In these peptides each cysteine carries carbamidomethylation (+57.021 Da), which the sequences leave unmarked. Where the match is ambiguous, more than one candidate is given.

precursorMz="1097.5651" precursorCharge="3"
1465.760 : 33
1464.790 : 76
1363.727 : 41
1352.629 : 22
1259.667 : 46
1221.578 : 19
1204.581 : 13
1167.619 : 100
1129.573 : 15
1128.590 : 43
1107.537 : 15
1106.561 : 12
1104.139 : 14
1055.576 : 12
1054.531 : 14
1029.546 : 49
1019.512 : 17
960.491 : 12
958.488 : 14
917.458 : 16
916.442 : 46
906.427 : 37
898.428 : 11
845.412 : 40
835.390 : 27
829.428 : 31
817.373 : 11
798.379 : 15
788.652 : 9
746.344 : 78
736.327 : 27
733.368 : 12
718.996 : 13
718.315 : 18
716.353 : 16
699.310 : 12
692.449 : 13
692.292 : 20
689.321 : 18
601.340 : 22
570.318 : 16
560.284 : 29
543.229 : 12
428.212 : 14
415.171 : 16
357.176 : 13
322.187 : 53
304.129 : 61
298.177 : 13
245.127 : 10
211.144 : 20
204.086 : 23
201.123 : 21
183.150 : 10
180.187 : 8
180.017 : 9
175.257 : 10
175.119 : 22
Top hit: (-17.03)-QGLYDRLPQLPVTPGMEGAGVVIAVGEGVNDR
Conf.: fairly confident, 90%
Also possible: n/a
Calculated monoisotopic mass: 3289.6765 Da | Precursor error: -0.9 ppm | Protein match: Synaptic vesicle membrane protein VAT-1 homolog (VAT1, F1MUP9) | Position in protein: 106-137 | Taxon: Bos taurus | Measured neutral mass: 3289.673 Da | Order not fixed by the main ion series: Q1-L7, P8-Q9, P11-V12, P14-V21, G28-D31
Peak assignments: 1167.619 [b10], 746.344 [y7], 1464.790 [b13], 1029.546 [y10], 916.442 [y9], 1128.590 [y11], 1363.727 [b12], 845.412 [y8], 829.428 [b7], 560.284 [y5], 175.119 [y1], 201.123 [int(VT)], 211.144 [int(LP)], 689.321 [y6], 1054.531 [b9], 357.176 [int(AVGE)], 298.177 [int(PVT)], 699.310 [b6-NH3], 898.428 [y9-H2O], 183.150 [int(LP-CO)]

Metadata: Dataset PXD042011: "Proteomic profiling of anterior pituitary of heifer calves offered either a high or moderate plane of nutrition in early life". The sample material stems from Bos taurus. The study asks how an enhanced plane of nutrition in early life affects the anterior pituitary proteome of heifer calves. Calves were fed a high or moderate plane of nutrition from 3 to 21 weeks of age. Anterior pituitary tissue was then harvested for label-free proteomics. Sample conditions: material: anterior pituitary; time: 21 weeks of age. Proteolysis: trypsin. Mass spectrometer Q Exactive HF, fragmentation HCD.